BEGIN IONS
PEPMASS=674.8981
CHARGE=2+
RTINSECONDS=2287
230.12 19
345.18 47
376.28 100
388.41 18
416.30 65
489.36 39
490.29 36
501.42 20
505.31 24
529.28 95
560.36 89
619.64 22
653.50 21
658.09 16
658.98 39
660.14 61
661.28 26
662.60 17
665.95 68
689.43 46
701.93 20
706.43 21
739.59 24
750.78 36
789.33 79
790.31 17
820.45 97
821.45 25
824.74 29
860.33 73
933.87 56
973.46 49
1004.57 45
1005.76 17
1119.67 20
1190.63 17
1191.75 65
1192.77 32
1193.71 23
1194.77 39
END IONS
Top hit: [+229.1629]-DAIMEAIK[+229.1629]
ID confidence: very high
Formula: C54[13C]8H107N11[15N]2O17S
Monoisotopic mass: 1347.7838 Da
Matched intensity: 59%
Bond coverage: 7 of 7
Precursor neutral mass: 1347.782 Da
Stretches of unproven order: none
Identified fragments: 376.28 is y1; 820.45 is y5; 529.28 is b3; 560.36 is y3; 789.33 is b5; 860.33 is b6; 665.95 is parent-H2O++; 416.30 is b2; 973.46 is b7; 345.18 is b1; 689.43 is y4; 1004.57 is y7; 489.36 is y2; 821.45 is y5 iso1; 501.42 is a3; 1005.76 is y7 iso1; 790.31 is b5 iso1

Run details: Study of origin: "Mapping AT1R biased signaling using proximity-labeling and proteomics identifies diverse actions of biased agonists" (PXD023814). The sample derives from Homo sapiens. The sample: material: cells (streptavidin-enriched proximity-labeled proteins); genotype: doxycycline-inducible AT1R-APEX overexpression; extract: biotin-streptavidin enrichment; method: TMT multiplexed labeling, Orbitrap. The digesting enzyme was trypsin. MS2 fragmentation method: CID. Fragment tolerance: 0.5 m/z.